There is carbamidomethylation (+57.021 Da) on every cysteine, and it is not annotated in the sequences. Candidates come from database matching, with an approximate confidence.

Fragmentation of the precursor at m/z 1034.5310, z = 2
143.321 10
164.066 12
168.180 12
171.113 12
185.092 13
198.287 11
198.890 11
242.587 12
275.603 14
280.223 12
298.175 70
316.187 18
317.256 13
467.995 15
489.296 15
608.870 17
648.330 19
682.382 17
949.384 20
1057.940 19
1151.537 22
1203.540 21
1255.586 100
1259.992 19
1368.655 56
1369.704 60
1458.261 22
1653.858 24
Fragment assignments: 171.11 -> int. GL; 185.09 -> b2-18; 298.18 -> b3-18; 316.19 -> b3; 648.33 -> y5; 682.38 -> b7-18; 1151.54 -> y10-17; 1255.59 -> y11; 1368.66 -> y12
Suggested sequence: TTLVDGLLSQSGTFSEREK [60%]
Observed mass: 2067.047 Da

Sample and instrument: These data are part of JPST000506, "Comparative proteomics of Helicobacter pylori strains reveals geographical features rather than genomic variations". Recorded for this sample: organism: Helicobacter pylori. enzyme=trypsin.